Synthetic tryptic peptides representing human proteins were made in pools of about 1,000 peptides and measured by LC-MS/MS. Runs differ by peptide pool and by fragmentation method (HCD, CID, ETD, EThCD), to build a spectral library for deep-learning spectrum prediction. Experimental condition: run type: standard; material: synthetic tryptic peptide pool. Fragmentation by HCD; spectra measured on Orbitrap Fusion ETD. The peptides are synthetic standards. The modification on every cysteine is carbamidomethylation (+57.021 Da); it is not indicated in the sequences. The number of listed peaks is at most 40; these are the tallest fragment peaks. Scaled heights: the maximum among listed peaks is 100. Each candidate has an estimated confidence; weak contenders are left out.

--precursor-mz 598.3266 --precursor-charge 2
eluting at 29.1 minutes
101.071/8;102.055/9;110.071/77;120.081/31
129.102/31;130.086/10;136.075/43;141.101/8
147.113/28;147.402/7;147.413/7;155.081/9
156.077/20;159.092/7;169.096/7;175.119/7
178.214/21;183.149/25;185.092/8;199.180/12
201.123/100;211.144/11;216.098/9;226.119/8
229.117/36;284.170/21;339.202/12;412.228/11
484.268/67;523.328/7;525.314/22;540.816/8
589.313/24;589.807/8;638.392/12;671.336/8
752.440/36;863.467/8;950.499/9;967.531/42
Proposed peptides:
* DLSQNLLQHK | confident
Mods: none; Elemental formula: C51H86N16O17; Monoisotopic mass: 1194.6357 Da; Error: +2.5 ppm; Share of listed intensity explained: 69%; Backbone bonds with an ion: 8 of 9; Precursor neutral mass: 1194.639 Da; Peptide ends: one end was not made by the enzyme; Residues whose order the peaks leave open: S3-Q4
Annotation:
101.071/8 immonium Q;102.055/9 ?;110.071/77 immonium H;120.081/31 ?
129.102/31 y1-H2O;130.086/10 y1-NH3;136.075/43 ?;141.101/8 ?
147.113/28 y1;147.402/7 ?;147.413/7 ?;155.081/9 ?
156.077/20 ?;159.092/7 ?;169.096/7 ?;175.119/7 ?
178.214/21 ?;183.149/25 ?;185.092/8 ?;199.180/12 ?
201.123/100 a2;211.144/11 ?;216.098/9 internal-SQ;226.119/8 ?
229.117/36 b2;284.170/21 y2;339.202/12 ?;412.228/11 y3
484.268/67 y8++;523.328/7 ?;525.314/22 y4;540.816/8 y9++
589.313/24 p-H2O++;589.807/8 p-NH3++;638.392/12 y5;671.336/8 b6
752.440/36 y6;863.467/8 y7-NH3;950.499/9 y8-NH3;967.531/42 y8